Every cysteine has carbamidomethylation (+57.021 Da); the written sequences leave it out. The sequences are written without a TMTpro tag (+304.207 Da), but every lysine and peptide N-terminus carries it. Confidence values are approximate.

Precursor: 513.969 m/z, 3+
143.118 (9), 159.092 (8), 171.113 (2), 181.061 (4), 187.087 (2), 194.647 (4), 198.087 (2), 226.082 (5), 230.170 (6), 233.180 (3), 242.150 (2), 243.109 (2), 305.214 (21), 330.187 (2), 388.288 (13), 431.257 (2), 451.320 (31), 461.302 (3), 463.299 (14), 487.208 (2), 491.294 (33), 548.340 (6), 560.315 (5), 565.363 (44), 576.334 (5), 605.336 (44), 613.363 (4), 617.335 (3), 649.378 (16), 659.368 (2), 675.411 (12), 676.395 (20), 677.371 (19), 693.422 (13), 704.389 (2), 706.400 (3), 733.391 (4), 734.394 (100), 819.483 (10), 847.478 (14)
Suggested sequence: WWGLQNK
Estimated probability: 99%
Mods: only the fixed ones; Formula: C61[13C]14H112N14[15N]4O16; Theoretical neutral mass: 1538.8855 Da; Matched intensity: 77%; Backbone bonds with an ion: 6 of 6; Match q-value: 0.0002; Protein: Phosphatidylinositol transfer protein alpha isoform (Pitpna, P16446); Taxon: Rattus norvegicus
Annotated peaks: 451.320: y1, 565.363: y2, 693.422: y3, 491.294: b1, 677.371: b2, 734.394: b3, 847.478: b4, 548.340: y2-NH3, 675.411: y3-H2O, 676.395: y3-NH3, 659.368: b2-H2O, 463.299: a1, 649.378: a2, 706.400: a3, 819.483: a4, 143.118: int GL-CO, 171.113: int GL, 242.150: int LQ, 243.109: int QN, 159.092: imm(W), 305.214: whole tag

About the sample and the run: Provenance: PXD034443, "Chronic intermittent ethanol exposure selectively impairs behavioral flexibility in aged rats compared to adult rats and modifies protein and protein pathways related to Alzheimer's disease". The origin of the sample is Rattus norvegicus. enzyme=trypsin. Recorded on Q Exactive HF.